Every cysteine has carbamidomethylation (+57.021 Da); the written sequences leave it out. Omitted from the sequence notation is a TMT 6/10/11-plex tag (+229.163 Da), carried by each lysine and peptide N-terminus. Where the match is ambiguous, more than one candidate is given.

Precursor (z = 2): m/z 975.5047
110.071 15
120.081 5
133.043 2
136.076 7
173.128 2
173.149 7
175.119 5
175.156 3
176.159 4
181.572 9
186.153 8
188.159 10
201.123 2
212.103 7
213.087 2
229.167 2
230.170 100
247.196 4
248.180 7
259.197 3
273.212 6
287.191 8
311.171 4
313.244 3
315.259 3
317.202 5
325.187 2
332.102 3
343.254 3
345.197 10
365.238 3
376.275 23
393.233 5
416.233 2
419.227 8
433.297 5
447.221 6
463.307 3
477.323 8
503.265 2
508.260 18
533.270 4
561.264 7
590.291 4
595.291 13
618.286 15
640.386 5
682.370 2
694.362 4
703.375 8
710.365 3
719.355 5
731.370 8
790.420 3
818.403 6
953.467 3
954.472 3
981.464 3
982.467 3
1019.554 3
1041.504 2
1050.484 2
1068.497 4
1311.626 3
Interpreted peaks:
376.28,y1
477.32,y2
640.39,y3
287.19,b1
447.22,b2
561.26,b3
618.29,b4
731.37,b5
818.40,b6
981.46,b7
1068.50,b8
1050.48,b8-H2O
259.20,a1
419.23,a2
533.27,a3
590.29,a4
703.38,a5
953.47,a7
332.10,int(CNG)
133.04,C(cam) immonium
136.08,Y immonium
230.17,intact tag
954.47,a7 isotope
982.47,b7 isotope
Rank 1: GCNGLSYSLEYTK
Confidence in the match: high
Close rivals: -
PTMs: only the fixed ones
Chemical formula: C80[13C]8H138N18[15N]2O27S
Monoisotopic mass: 1948.9970 Da
Precursor error: -1.1 ppm
Intensity explained: 54%
Stretches of unproven order: L9-E10

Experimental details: The sample was obtained from Mus musculus. Experimental condition: strain: C57BL/6J background; material: hippocampus; time: postnatal day 20; extract: total proteome (phospho-enrichment flow-through), high-pH reversed-phase fraction; tmt mix: 5 control and 5 Ndr1/2 double knockout hippocampi; fraction: high-pH fraction 4. The peptides come from proteins digested with trypsin. Mass spectrometer Orbitrap Eclipse, fragmentation HCD.